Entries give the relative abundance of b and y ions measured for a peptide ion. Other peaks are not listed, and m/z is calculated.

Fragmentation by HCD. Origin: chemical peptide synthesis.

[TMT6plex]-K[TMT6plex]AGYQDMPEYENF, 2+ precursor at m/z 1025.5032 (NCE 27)
    [166.086,3] <y1+>
    [280.129,14] <y2+>
    [409.172,3] <y3+>
    [561.321,92] <b6++>
    [572.235,6] <y4+>
    [587.428,13] <b1+>
    [626.842,67] <b7++>
    [658.465,7] <b2+>
    [675.368,15] <b8++>
    [715.487,4] <b3+>
    [739.889,90] <b9++>
    [798.330,46] <y6+>
    [821.421,56] <b10++>
    [878.550,8] <b4+>
    [885.942,100] <b11++>
    [929.371,14] <y7+>
    [942.964,65] <b12++>
    [1006.609,10] <b5+>
    [1121.635,58] <b6+>
    [1252.676,60] <b7+>
    [1478.771,9] <b9+>
    [1641.835,3] <b10+>
    [1770.877,2] <b11+>

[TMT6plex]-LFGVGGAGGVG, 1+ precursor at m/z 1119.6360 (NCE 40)
    [175.108,1] <y2+>
    [343.254,100] <b1+>
    [490.323,53] <b2+>
    [547.344,80] <b3+>
    [646.413,15] <b4+>
    [703.434,15] <b5+>
    [760.456,13] <b6+>
    [831.493,3] <b7+>
    [888.514,4] <b8+>
    [945.536,3] <b9+>

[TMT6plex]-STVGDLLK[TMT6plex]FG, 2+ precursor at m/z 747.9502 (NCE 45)
    [317.202,40] <b1+>
    [418.250,35] <b2+>
    [517.318,15] <b3+>
    [574.340,7] <b4+>
    [580.366,20] <y3+>
    [636.900,3] <b8++>
    [689.367,100] <b5+>
    [693.450,10] <y4+>
    [802.451,25] <b6+>
    [806.534,8] <y5+>
    [915.535,9] <b7+>
    [978.582,4] <y7+>

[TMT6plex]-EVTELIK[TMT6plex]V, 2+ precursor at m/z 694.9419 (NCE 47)
    [118.086,1] <y1+>
    [359.213,100] <b1+>
    [458.281,34] <b2+>
    [475.344,28] <y2+>
    [559.329,26] <b3+>
    [588.428,13] <y3+>
    [688.371,69] <b4+>
    [701.512,6] <y4+>
    [801.456,27] <b5+>
    [830.555,2] <y5+>
    [914.540,6] <b6+>
    [931.603,5] <y6+>
    [1030.671,1] <y7+>

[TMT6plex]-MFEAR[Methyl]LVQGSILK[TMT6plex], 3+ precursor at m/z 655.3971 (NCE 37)
    [361.211,36] <b1+>
    [376.276,80] <y1+>
    [439.741,19] <b5++>
    [489.360,82] <y2+>
    [496.283,5] <b6++>
    [508.279,18] <b2+>
    [545.818,9] <b7++>
    [602.444,22] <y3+>
    [609.847,9] <b8++>
    [628.916,5] <y9++>
    [637.322,67] <b3+>
    [664.435,100] <y10++>
    [681.874,40] <b10++>
    [689.476,23] <y4+>
    [708.359,20] <b4+>
    [728.956,9] <y11++>
    [738.416,26] <b11++>
    [746.497,66] <y5+>
    [794.958,26] <b12++>
    [802.490,40] <y12++>
    [874.556,38] <y6+>
    [973.624,17] <y7+>
    [1086.708,11] <y8+>
    [1588.908,5] <b12+>

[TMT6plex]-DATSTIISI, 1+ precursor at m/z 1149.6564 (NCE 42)
    [219.134,3] <y2+>
    [345.197,100] <b1+>
    [416.234,58] <b2+>
    [517.282,60] <b3+>
    [604.314,70] <b4+>
    [705.362,51] <b5+>
    [818.446,6] <b6+>

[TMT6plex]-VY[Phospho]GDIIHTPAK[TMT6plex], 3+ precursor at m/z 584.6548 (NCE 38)
    [272.686,7] <y3++>
    [323.210,2] <y4++>
    [329.239,4] <b1+>
    [376.276,26] <y1+>
    [391.740,2] <y5++>
    [447.313,12] <y2+>
    [544.366,100] <y3+>
    [554.276,11] <b7++>
    [572.268,2] <b2+>
    [604.799,6] <b8++>
    [629.290,1] <b3+>
    [645.413,27] <y4+>
    [744.317,47] <b4+>
    [782.472,4] <y5+>
    [857.401,38] <b5+>
    [970.485,48] <b6+>